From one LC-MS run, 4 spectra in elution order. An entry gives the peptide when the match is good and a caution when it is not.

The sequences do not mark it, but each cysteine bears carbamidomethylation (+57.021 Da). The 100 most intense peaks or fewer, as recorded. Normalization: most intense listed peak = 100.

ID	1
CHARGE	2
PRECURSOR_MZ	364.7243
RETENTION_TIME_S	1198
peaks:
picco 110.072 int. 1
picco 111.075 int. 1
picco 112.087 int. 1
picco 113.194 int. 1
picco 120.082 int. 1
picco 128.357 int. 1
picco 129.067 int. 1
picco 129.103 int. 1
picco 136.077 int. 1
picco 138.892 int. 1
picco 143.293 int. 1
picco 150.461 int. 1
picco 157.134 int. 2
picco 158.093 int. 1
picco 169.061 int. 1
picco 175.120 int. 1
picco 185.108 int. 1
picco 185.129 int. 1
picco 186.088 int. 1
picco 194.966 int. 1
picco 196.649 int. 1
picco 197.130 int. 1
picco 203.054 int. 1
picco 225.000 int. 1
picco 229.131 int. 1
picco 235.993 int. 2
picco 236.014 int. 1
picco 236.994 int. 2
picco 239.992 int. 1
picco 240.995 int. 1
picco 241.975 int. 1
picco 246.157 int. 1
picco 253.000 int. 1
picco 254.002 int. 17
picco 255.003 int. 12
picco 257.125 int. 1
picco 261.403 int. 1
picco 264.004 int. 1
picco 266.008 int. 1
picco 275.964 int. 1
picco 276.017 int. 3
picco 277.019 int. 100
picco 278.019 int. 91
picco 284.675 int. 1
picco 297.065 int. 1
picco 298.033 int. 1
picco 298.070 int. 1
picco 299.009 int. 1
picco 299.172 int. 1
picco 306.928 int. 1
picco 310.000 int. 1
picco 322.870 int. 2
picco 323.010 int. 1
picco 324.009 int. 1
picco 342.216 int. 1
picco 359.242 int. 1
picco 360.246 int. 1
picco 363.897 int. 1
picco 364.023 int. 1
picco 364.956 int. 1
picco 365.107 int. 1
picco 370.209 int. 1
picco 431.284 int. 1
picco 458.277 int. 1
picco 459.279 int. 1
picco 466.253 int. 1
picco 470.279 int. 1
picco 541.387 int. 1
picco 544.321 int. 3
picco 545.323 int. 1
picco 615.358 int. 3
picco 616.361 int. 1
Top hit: LAGQIAR (0.90)
Assignments: R-17 immonium at 112.087, a2 at 157.134, y1-17 at 158.093, y1 at 175.120, b2 at 185.129, y2-17 at 229.131, y2 at 246.157, y3-17 at 342.216, y3 at 359.242, y3 M+1 at 360.246, b4 at 370.209, y4-17 at 470.279, y5 at 544.321, y5 M+1 at 545.323, y6 at 615.358, y6 M+1 at 616.361

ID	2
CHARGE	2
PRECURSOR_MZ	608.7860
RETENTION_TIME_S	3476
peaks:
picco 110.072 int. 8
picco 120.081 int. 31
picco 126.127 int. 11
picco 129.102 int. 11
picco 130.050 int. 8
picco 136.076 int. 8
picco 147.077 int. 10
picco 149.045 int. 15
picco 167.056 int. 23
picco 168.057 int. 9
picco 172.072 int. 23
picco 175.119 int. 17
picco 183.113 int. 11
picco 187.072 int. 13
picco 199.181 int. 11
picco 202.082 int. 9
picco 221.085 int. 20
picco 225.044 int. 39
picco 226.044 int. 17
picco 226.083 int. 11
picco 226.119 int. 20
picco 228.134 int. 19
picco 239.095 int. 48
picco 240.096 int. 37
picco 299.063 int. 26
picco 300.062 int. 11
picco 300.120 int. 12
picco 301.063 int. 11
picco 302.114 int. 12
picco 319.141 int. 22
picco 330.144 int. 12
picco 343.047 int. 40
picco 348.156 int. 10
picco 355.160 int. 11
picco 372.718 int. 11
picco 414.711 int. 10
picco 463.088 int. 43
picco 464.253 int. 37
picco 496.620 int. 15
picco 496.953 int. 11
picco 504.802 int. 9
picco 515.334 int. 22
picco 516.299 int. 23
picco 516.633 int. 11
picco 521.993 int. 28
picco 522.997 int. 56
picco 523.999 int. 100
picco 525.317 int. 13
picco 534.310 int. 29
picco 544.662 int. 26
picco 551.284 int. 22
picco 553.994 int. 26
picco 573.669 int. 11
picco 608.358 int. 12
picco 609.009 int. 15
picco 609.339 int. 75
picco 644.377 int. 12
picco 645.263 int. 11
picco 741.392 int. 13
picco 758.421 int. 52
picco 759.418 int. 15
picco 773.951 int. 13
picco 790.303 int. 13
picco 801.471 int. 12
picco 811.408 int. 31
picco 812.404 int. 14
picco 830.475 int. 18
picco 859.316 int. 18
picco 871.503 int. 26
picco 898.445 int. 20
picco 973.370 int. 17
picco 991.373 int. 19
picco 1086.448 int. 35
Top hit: NGFSPYSPYGK (0.90)
Assignments: F immonium at 120.081, y1-18 at 129.102, Y immonium at 136.076, b2 at 172.072, b3-17 at 302.114, b3 at 319.141, y4 at 464.253, y5 at 551.284, y7 at 811.408, y7 M+1 at 812.404, y8 at 898.445

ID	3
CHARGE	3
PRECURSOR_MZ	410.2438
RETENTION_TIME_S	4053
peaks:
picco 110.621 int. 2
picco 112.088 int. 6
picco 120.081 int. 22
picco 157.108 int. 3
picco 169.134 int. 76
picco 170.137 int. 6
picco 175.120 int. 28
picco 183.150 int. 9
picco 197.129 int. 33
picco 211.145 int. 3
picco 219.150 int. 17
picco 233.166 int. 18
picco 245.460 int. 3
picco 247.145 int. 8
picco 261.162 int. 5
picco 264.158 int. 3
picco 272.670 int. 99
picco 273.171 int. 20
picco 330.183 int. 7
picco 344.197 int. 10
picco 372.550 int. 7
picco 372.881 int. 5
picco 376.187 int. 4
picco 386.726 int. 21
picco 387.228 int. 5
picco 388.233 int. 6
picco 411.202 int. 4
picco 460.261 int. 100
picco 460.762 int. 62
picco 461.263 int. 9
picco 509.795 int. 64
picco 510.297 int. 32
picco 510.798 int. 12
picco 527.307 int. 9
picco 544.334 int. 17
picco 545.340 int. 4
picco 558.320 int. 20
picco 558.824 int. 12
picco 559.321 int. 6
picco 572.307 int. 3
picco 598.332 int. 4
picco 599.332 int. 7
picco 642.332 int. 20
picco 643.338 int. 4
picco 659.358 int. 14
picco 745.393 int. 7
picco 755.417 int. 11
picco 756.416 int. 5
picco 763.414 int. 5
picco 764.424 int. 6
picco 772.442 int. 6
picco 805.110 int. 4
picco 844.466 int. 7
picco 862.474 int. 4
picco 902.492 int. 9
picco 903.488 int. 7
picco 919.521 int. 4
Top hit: IPVFLDGGVRR (0.99)
Assignments: R-17 immonium at 112.088, F immonium at 120.081, y1-18 at 157.108, PV-28 internal at 169.134, PV-28 internal M+1 at 170.137, y1 at 175.120, a2 at 183.150, PV internal at 197.129, b2 at 211.145, VF-28 internal at 219.150, FL-28 internal at 233.166, VF internal at 247.145, FL internal at 261.162, y5-17^2+ at 264.158, y5^2+ at 272.670, y5^2+ M+1 at 273.171, y6^2+ at 330.183, PVF internal at 344.197, y10^3+ at 372.550, y10^3+ M+1 at 372.881, FLD internal at 376.187, y7^2+ at 386.726, y7^2+ M+1 at 387.228, y8^2+ at 460.261, y8^2+ M+1 at 460.762, y8^2+ M+2 at 461.263, y9^2+ at 509.795, y9^2+ M+1 at 510.297, y9^2+ M+2 at 510.798, y5-17 at 527.307, y5 at 544.334, y5 M+1 at 545.340, y10^2+ at 558.320, y10^2+ M+1 at 558.824, y10^2+ M+2 at 559.321, PVFLD internal at 572.307, y6-17 at 642.332, y6-17 M+1 at 643.338, y6 at 659.358, y7-17 at 755.417, y7-17 M+1 at 756.416, y7 at 772.442, y8-17 at 902.492, y8-17 M+1 at 903.488, y8 at 919.521

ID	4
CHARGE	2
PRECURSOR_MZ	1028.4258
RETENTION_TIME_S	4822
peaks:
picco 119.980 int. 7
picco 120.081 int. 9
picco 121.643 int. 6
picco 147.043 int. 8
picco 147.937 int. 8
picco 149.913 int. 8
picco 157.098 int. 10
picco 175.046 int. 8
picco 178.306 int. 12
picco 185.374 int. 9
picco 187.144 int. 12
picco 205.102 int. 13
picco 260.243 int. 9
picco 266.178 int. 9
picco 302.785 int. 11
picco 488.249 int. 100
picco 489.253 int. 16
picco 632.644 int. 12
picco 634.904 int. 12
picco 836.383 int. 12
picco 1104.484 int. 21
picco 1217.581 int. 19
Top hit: TMDDDNFIDDTGLDPSER (0.60)
Assignments: F immonium at 120.081, a2 at 205.102, y4 at 488.249, y4 M+1 at 489.253, y10 at 1104.484, y11 at 1217.581

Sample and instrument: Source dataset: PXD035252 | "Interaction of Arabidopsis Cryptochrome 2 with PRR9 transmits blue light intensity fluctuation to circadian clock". Sampled organism(s): Arabidopsis thaliana. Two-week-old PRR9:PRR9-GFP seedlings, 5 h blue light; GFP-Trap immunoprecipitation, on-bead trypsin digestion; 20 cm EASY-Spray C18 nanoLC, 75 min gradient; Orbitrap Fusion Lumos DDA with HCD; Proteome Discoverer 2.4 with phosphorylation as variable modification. Conditions of this sample: genotype: PRR9:PRR9-GFP transgenic; material: seedlings; treatment: blue light 40 µmol m-2 s-1; time: 5 h blue light from ZT0 (ZT5); medium: MS medium with 3% sucrose; extract: GFP-Trap immunoprecipitation of PRR9-GFP, on-bead trypsin digest. The proteins had been digested by trypsin. Data were collected with HCD fragmentation on Orbitrap Fusion Lumos.